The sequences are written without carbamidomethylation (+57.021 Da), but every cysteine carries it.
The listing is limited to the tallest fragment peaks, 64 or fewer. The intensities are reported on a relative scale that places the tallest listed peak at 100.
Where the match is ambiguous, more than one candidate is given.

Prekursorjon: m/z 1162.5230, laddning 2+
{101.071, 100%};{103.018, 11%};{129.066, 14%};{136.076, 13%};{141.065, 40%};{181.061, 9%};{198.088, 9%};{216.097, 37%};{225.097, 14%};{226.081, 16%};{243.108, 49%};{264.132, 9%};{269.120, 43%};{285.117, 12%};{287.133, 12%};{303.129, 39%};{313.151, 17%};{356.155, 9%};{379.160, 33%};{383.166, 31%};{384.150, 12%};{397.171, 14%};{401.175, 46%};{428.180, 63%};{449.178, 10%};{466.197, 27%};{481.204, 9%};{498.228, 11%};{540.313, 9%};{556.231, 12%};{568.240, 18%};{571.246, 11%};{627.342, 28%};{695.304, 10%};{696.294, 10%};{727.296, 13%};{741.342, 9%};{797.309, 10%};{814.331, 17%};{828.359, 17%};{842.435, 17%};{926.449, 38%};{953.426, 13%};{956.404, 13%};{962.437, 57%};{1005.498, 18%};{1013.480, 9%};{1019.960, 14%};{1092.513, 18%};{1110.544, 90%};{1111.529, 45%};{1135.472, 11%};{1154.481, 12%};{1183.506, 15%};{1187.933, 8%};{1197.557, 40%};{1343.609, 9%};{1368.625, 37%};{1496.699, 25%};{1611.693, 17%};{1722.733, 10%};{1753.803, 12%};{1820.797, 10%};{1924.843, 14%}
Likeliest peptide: GTQNPSQDQGNSPSGKGISSQYS (0.99)
PTMs: none
Formula: C93H146N30O40
Mass error: +0.1 ppm
Share of listed intensity explained: 74%
Backbone bonds with an ion: 13 of 22
Observed mass: 2323.031 Da
Marked peaks:
{101.071, 100%} "immonium Q";{103.018, 11%} "?";{129.066, 14%} "?";{136.076, 13%} "immonium Y";{141.065, 40%} "b2-H2O+";{181.061, 9%} "?";{198.088, 9%} "int. SQ-H2O";{216.097, 37%} "int. SQ";{225.097, 14%} "?";{226.081, 16%} "?";{243.108, 49%} "int. QN";{264.132, 9%} "?";{269.120, 43%} "b3-H2O+";{285.117, 12%} "int. SSQ-H2O";{287.133, 12%} "b3+";{303.129, 39%} "int. SSQ";{313.151, 17%} "int. PSQ";{356.155, 9%} "int. GNSP";{379.160, 33%} "y3-H2O+";{383.166, 31%} "b4-H2O+";{384.150, 12%} "b4-NH3+";{397.171, 14%} "y3+";{401.175, 46%} "b4+";{428.180, 63%} "?";{449.178, 10%} "?";{466.197, 27%} "y4-H2O+";{481.204, 9%} "b5-NH3+";{498.228, 11%} "b5+";{540.313, 9%} "int. PSGKGI";{556.231, 12%} "int. PSQDQ";{568.240, 18%} "b6-NH3+";{571.246, 11%} "y5+";{627.342, 28%} "?";{695.304, 10%} "b7-H2O+";{696.294, 10%} "b7-NH3+";{727.296, 13%} "?";{741.342, 9%} "y7+";{797.309, 10%} "?";{814.331, 17%} "?";{828.359, 17%} "b8+";{842.435, 17%} "?";{926.449, 38%} "y9+";{953.426, 13%} "y19-H2O++";{956.404, 13%} "b9+";{962.437, 57%} "y19++";{1005.498, 18%} "?";{1013.480, 9%} "y10+";{1019.960, 14%} "b21-NH3++";{1092.513, 18%} "y11-H2O+";{1110.544, 90%} "y11+";{1111.529, 45%} "?";{1135.472, 11%} "?";{1154.481, 12%} "?";{1183.506, 15%} "?";{1187.933, 8%} "?";{1197.557, 40%} "y12+";{1343.609, 9%} "?";{1368.625, 37%} "y14+";{1496.699, 25%} "y15+";{1611.693, 17%} "y16+";{1722.733, 10%} "y17-NH3+";{1753.803, 12%} "b18+";{1820.797, 10%} "?";{1924.843, 14%} "?"

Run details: The biological source of the sample is Homo sapiens. Tandem mass spectra were obtained by HCD.